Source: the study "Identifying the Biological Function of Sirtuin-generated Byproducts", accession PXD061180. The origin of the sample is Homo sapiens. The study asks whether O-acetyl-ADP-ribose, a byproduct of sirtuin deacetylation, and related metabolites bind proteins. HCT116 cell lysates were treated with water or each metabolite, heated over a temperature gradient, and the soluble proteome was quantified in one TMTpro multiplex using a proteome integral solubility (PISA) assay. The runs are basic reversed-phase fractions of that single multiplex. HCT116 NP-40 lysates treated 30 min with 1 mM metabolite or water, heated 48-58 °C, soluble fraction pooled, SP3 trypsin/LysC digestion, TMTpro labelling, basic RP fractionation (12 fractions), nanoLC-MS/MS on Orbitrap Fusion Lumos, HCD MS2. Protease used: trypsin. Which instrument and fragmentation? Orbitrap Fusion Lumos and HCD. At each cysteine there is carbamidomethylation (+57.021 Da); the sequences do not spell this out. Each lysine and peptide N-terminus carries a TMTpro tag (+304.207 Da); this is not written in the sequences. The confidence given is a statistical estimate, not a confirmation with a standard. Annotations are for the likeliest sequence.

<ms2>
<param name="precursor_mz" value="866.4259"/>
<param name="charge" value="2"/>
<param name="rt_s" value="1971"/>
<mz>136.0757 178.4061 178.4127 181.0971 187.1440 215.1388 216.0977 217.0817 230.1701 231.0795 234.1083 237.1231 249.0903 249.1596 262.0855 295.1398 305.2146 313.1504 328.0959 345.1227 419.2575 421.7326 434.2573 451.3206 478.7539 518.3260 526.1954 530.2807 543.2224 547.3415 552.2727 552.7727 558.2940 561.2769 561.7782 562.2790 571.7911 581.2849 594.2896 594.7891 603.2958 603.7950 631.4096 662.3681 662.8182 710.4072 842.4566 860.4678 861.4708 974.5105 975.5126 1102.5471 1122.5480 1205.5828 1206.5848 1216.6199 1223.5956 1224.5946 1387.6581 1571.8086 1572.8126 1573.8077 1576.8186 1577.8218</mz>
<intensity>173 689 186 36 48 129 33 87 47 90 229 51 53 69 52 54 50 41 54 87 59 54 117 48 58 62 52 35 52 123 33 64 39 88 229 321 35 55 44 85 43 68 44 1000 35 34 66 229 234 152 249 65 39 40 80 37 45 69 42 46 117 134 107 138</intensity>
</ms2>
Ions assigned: y2+ +TN at 234.1083, b1+ +E at 434.2573, b2+ +L at 547.3415, b3+ +D at 662.3681, b5+ +PT at 860.4678, b6+ +N at 974.5105, y2-H2O+ at 216.0977, y2-NH3+ at 217.0817, b5-H2O+ at 842.4566, int. PTN-H2O at 295.1398, int. PTN at 313.1504, int. NM[+15.9949]TY at 526.1954, immonium Y at 136.0757, intact tag at 305.2146, b5+ 13C at 861.4708
Assignment: ELDPTNM[+15.9949]TYITN
Confidence in the match: confident
PTMs: oxidation on M7; Theoretical neutral mass: 1730.8358 Da; Matched intensity: 38%; Cleavages seen: 6 of 11; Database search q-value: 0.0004; From protein: Stress-induced-phosphoprotein 1 (STIP1, P31948); Protein's organism: Homo sapiens; Peptide ends: one end was not made by the enzyme; Residues the ladder does not order: P4-T5, M7-I10, T11-N12